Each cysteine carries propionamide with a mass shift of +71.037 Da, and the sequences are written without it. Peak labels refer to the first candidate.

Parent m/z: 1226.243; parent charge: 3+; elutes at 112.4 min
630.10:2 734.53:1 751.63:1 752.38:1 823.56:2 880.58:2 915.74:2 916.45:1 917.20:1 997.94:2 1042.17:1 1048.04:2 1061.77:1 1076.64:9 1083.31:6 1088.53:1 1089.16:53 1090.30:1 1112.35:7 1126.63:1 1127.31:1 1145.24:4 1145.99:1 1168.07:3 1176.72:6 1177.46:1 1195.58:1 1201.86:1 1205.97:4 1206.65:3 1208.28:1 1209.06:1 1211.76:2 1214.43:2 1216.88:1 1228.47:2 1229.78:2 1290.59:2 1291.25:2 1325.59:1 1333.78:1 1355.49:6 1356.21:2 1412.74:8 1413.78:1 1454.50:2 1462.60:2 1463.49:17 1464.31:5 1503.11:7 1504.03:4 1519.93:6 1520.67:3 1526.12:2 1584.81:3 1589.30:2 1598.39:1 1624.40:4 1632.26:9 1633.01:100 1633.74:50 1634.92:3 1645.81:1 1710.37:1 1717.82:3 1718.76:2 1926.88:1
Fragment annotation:
mz,ion
630.10,y11 2+
880.58,y16 2+
997.94,y18 2+
1076.64,y20 2+
1112.35,y21 2+
1176.72,y22 2+
1290.59,y24 2+
1412.74,y26 2+
1463.49,y27 2+
1519.93,y28 2+
1633.01,y30 2+
1717.82,y32 2+
Call: ELGLPEITDEEVEAGTYANGSQDMPDRDVVADLK, secure
Chemical formula: C155H246N40O61S
Calculated monoisotopic mass: 3675.7098 Da
Share of listed intensity explained: 43%
From protein: Propanediol dehydratase large subunit PduC (pduC, A0A4P9C890)
Position in protein: 425-458
Taxon: Eubacterium maltosivorans
Observed mass: 3675.707 Da
Residues the ladder does not order: E1-L2, G3-L4, P5-E6, D9-E10, E11-V12, G15-T16, Y17-A18, N19-D23, M24-K34

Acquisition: The sample is from Eubacterium maltosivorans. Sample details: material: cells; time: late exponential phase. The digesting enzyme was trypsin. Fragment spectra were generated by CID and measured on LTQ Orbitrap. Fragments were measured at unit resolution, so match them within 0.5 m/z.